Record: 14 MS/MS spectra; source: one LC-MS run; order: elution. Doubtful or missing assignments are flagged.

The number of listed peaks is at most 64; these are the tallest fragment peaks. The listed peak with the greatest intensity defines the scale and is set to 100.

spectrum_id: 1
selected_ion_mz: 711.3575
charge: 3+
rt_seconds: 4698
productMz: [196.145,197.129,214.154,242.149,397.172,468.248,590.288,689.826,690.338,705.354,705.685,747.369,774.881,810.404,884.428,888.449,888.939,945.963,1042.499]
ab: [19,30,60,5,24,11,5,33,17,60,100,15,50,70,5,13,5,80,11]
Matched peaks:
705.685 → parent-NH3³⁺
945.963 → y20²⁺
810.404 → y17²⁺
705.354 → parent-H2O³⁺
214.154 → a2
774.881 → y16²⁺
689.826 → y14²⁺
397.172 → b4-NH3
747.369 → y8
888.449 → y19²⁺
1042.499 → y11
884.428 → y9
242.149 → b2
590.288 → y12²⁺
Top hit: QIN[Deamidated]GVAGIAQHSAHSANAAASR
Confidence: fairly high, 90%
Mods: deamidation on N3
Chemical formula: C87H142N32O31
Calculated mass: 2131.0519 Da
Organism: Pseudomonas putida

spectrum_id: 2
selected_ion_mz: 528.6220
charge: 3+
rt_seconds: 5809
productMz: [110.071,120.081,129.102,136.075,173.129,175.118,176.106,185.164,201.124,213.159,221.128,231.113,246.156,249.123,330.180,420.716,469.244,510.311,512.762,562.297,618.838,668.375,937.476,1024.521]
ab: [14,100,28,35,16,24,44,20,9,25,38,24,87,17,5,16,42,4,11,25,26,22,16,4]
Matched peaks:
120.081 → imm F
246.156 → y2
469.244 → y8²⁺
221.128 → a2
618.838 → y11²⁺
562.297 → y10²⁺
213.159 → internal-VL
231.113 → b2-H2O
175.118 → y1
668.375 → y12²⁺
185.164 → internal-VL-CO
249.123 → b2
420.716 → y7²⁺
173.129 → internal-TV-CO
937.476 → y8
110.071 → imm H
512.762 → y9²⁺
201.124 → internal-TV
330.180 → b3-H2O
1024.521 → y9
Top hit: FTVLVSPHVN[Deamidated]KDAR
Confidence: fairly high, 90%
Mods: deamidation on N10
Chemical formula: C71H114N20O21
Calculated mass: 1582.8467 Da
Organism: Pseudomonas putida

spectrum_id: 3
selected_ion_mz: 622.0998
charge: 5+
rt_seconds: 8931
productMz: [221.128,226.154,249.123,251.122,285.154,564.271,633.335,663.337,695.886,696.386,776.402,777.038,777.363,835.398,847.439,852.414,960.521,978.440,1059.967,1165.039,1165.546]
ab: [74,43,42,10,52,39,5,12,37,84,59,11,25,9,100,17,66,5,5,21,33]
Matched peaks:
1165.546 → y21²⁺ M+1
1165.039 → y21²⁺
777.038 → y21³⁺
835.398 → y15²⁺
978.440 → y18²⁺
633.335 → y5
1059.967 → y19²⁺
Top hit: TATFMPKPLYGDNGSGMHVHMSIWKDGK at M+1
Confidence: low, 40%
Competing matches: TATFMPKPLYGDNGSGMHVHMSLWKDGK at M+1 - very low, 15%; something else - low, 45%
The I/L forms fit the peaks equally well.

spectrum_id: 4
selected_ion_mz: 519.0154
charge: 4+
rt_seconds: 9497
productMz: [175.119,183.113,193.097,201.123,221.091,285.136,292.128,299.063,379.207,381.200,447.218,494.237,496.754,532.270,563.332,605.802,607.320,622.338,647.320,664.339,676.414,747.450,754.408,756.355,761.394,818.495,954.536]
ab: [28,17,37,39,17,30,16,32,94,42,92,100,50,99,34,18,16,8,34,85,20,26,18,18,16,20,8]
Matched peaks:
494.237 → y4
532.270 → b9²⁺
379.207 → y3
447.218 → b7²⁺
664.339 → y6
496.754 → b8²⁺
381.200 → y7²⁺
647.320 → y6-NH3
285.136 → b2
175.119 → y1
605.802 → b10²⁺
761.394 → y7
607.320 → y5
Top hit: HFLETQHVAFTPGLDFGR at M+1
Confidence: high, 99%
Mods: none
Chemical formula: C96H138N26O26
Calculated mass: 2071.0276 Da
Organism: Pseudomonas putida

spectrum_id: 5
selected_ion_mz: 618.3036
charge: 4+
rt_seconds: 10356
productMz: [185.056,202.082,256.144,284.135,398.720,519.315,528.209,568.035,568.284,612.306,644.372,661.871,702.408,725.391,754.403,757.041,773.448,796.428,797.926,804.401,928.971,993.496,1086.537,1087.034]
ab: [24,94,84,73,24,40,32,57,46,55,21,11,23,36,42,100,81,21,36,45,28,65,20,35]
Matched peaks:
757.041 → y20³⁺
202.082 → b2
993.496 → y18²⁺
568.035 → y20⁴⁺
568.284 → y20⁴⁺ M+1
754.403 → y14²⁺
519.315 → y5
797.926 → y15²⁺
1087.034 → y19²⁺ M+1
528.209 → internal-PWED
928.971 → y17²⁺
185.056 → b2-NH3
1086.537 → y19²⁺
661.871 → y12²⁺
Top hit: SNPWEDFSGQFN[Deamidated]KGDKITGTIK
Confidence: medium, 75%
Competing matches: something else - very low, 25%

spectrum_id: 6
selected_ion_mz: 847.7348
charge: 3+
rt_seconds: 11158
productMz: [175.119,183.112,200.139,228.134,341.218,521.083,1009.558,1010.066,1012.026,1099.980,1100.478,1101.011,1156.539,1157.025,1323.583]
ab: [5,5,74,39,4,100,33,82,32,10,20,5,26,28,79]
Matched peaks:
1323.583 → y12
200.139 → a2
228.134 → b2
1156.539 → y20²⁺
1100.478 → y19²⁺ M+1
1099.980 → y19²⁺
175.119 → y1
341.218 → b3
Top hit: NLLDMSVEWKPTSADNETFEGR at M+2
Confidence: low, 60%
Competing matches: something else - low, 40%

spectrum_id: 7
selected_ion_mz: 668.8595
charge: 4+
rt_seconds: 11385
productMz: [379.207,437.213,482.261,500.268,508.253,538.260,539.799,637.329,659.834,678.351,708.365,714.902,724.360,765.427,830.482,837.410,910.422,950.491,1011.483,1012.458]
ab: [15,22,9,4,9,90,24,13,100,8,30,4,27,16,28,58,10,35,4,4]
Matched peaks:
830.482 → y7
765.427 → y14²⁺
379.207 → y3
714.902 → y13²⁺
Top hit: ADIKTWGDVGVTGDLANKPIQLFGR at M+1
Confidence: very low, 30%
Competing matches: ADVKTWGDIGVTGDLANKPIQLFGR at M+1 - very low, 20%; ADVKTWADVGVTGDLANKPIQLFGR at M+1 - very low, 10%; something else - low, 40%
Different peptides fit this precursor.

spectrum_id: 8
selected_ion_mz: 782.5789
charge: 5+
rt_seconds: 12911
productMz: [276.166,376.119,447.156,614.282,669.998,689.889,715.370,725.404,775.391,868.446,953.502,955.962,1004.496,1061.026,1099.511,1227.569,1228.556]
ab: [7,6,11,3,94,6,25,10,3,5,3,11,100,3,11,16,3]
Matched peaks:
1004.496 → y16²⁺
669.998 → y16³⁺
715.370 → y6
1227.569 → b10
1099.511 → b9
955.962 → y15²⁺
447.156 → internal-DEMA
276.166 → y2
376.119 → internal-DEM
868.446 → b7
614.282 → b10²⁺
1061.026 → y17²⁺
Top hit: ILFHGWNC[Carbamidomethyl]AQLDEMALPPC[Carbamidomethyl]HLLYQFHPNVETR at M+2
Confidence: fairly high, 90%
Mods: carbamidomethylation on C8 and carbamidomethylation on C19
Chemical formula: C177H260N48O47S3
Calculated mass: 3905.8593 Da
Organism: Pseudomonas putida

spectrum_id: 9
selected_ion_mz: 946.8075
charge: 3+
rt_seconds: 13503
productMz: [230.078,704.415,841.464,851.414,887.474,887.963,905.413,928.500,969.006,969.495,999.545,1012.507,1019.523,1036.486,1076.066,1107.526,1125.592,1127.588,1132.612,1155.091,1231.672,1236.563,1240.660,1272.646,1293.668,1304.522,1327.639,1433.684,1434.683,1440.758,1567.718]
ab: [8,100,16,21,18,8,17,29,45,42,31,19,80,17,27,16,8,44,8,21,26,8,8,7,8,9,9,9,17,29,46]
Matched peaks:
704.415 → y6
1019.523 → y18²⁺
969.006 → y17²⁺
1127.588 → y10
999.545 → y9
928.500 → y8
1440.758 → y13
1076.066 → y19²⁺
1155.091 → y21²⁺
887.474 → y16²⁺
1107.526 → b21-NH3²⁺
841.464 → y7
230.078 → internal-ND
1240.660 → y11
Top hit: AINDDGTLTYSFVEALQASHPGYIVR at M+1
Confidence: medium, 80%
Competing matches: AIN[Deamidated]DDGTLTYSFVEALQASHPGYIVR - very low, 10%
The 1 Da shift has two readings: isotope or deamidation.
Organism: Pseudomonas putida

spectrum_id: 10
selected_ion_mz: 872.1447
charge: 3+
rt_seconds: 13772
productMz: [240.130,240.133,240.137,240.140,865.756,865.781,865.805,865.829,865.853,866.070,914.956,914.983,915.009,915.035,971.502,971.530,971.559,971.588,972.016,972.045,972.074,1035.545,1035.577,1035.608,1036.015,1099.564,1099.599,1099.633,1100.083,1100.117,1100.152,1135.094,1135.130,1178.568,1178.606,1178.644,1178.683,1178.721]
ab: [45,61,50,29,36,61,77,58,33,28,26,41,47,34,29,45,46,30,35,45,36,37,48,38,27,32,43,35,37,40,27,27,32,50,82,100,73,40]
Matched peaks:
1178.644 → y20²⁺
865.805 → parent-H2O³⁺
240.133 → b2-H2O
1035.577 → y17²⁺
915.009 → y15²⁺
971.559 → y16²⁺
1099.599 → y18²⁺
1135.130 → y19²⁺
Top hit: EKSAQQLNEQLLGLLRDQFNLR at M+1
Confidence: fairly high, 90%
Mods: none
Chemical formula: C113H189N35O36
Calculated mass: 2612.4034 Da
Organism: Pseudomonas putida

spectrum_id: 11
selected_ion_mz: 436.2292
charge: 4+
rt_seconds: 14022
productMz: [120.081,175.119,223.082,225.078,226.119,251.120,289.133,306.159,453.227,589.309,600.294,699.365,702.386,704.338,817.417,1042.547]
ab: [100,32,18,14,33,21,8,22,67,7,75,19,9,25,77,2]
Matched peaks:
120.081 → imm F
817.417 → b7
600.294 → y4
453.227 → y3
226.119 → internal-PQ
175.119 → y1
704.338 → b6
306.159 → y2
699.365 → y5
289.133 → y2-NH3
1042.547 → b9
Top hit: DGVRFELPQVFFMR at M+1
Confidence: high, 99%
Mods: none
Chemical formula: C81H121N21O20S
Calculated mass: 1739.8817 Da
Organism: Pseudomonas putida

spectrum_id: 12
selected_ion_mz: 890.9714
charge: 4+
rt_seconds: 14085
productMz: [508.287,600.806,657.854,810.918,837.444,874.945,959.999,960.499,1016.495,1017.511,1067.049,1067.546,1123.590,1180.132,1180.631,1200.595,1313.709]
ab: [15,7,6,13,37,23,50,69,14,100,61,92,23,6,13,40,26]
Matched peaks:
1017.511 → y18²⁺
1067.546 → y19²⁺ M+1
960.499 → y17²⁺ M+1
1067.049 → y19²⁺
959.999 → y17²⁺
837.444 → y7
1123.590 → y20²⁺
874.945 → y15²⁺
508.287 → y4
1016.495 → b10
1180.631 → y21²⁺ M+1
810.918 → y14²⁺
600.806 → b12²⁺
1180.132 → y21²⁺
Top hit: KVGTTGEEVDLALLVDGLQAEREQGITIDVAYR at M+2
Confidence: medium, 65%
Competing matches: KVGTTGEDIDLALLVDGLQAEREQGITIDVAYR at M+2 - very low, 25%
Different peptides fit this precursor.

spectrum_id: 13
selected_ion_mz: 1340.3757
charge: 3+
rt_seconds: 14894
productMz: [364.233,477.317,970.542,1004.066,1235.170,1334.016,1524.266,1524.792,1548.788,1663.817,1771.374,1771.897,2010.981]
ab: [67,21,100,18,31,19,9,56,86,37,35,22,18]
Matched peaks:
970.542 → b8
1548.788 → y14
364.233 → b3
1663.817 → y15
1235.170 → b22²⁺
477.317 → b4
1334.016 → parent-NH3³⁺
1004.066 → b18²⁺
2010.981 → y18
1524.266 → y28²⁺
Top hit: LLHIHENIPGVLSEINKVFAEN[Deamidated]GINISGQFLQTNEK at M+2
Confidence: low, 55%
Competing matches: something else - low, 45%

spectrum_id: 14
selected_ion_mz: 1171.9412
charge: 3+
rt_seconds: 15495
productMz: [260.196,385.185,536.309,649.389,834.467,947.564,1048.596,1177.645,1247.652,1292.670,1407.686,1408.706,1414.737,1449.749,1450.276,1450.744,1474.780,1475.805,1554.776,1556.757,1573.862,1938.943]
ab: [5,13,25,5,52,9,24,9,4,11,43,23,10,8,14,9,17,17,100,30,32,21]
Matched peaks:
1554.776 → y13
834.467 → y7
1407.686 → y12
1573.862 → b15
536.309 → y4
1048.596 → y9
1938.943 → y17
1474.780 → b14
385.185 → internal-VGNN
1292.670 → y11
947.564 → y8
1177.645 → y10
1449.749 → y26²⁺
649.389 → y5
260.196 → y2
1247.652 → b12
Top hit: INEGTVAAIQHINIVGNNVFDDETLGQLFELK at M+2
Confidence: fairly high, 90%
Mods: none
Chemical formula: C156H247N41O51
Calculated mass: 3510.7995 Da
Organism: Pseudomonas putida

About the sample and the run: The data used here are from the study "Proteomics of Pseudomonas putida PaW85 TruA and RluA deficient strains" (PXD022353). The sample was taken from Pseudomonas putida KT2440. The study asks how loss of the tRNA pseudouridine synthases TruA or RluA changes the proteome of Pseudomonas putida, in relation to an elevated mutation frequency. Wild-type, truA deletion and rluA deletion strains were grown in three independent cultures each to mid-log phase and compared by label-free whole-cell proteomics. Experimental condition: strain: PaW85 (KT2440 isogenic); material: whole cells; genotype: truA deletion; medium: M9 glucose + casamino acids; time: mid-log phase. Digested with trypsin. These spectra were measured on LTQ Orbitrap XL.